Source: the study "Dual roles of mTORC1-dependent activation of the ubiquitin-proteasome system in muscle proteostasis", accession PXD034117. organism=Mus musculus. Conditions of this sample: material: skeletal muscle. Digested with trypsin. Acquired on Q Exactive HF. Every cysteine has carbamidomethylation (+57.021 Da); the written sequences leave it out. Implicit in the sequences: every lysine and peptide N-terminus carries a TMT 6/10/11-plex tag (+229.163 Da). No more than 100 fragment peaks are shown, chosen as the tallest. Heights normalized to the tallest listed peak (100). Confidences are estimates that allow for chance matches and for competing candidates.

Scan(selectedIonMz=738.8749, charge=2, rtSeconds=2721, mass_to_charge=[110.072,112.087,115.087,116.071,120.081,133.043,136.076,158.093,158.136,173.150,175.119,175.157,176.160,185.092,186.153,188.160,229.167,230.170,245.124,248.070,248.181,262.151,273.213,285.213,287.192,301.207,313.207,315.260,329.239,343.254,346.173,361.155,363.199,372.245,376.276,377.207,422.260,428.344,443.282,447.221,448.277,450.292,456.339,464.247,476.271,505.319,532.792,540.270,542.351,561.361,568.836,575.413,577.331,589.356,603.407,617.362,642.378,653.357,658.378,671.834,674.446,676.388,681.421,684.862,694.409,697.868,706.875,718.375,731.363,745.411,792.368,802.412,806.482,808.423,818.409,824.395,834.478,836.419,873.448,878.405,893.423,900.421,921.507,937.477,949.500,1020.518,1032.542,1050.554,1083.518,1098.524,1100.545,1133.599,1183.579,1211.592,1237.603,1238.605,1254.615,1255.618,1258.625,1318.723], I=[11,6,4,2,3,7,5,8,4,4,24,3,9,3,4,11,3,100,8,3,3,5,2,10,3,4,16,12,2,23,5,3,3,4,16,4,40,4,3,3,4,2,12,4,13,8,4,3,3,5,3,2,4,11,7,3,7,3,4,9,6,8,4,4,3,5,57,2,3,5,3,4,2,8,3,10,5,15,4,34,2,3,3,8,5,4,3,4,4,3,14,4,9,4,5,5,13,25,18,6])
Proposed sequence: M(+15.99)YLSCLTTSR
Assignment confidence: 0.90
Monoisotopic mass: 1475.7315 Da; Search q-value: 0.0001
Explained peaks: 112.087 [immonium R-NH3], 133.043 [immonium C(cam)], 136.076 [immonium Y], 158.093 [y(1)-NH3], 175.119 [y(1)], 230.170 [intact tag], 245.124 [y(2)-NH3], 262.151 [y(2)], 346.173 [y(3)-NH3], 363.199 [y(3)], 377.207 [b(1)], 447.221 [y(4)-NH3], 464.247 [y(4)], 476.271 [b(2)-CH4SO], 540.270 [b(2)], 577.331 [y(5)], 589.356 [b(3)-CH4SO], 653.357 [b(3)], 676.388 [b(4)-CH4SO], 706.875 [precursor-CH4SO(2+)], 824.395 [y(7)], 836.419 [b(5)-CH4SO], 900.421 [b(5)], 937.477 [y(8)], 949.500 [b(6)-CH4SO], 1050.554 [b(7)-CH4SO], 1083.518 [y(9)-NH3], 1100.545 [y(9)]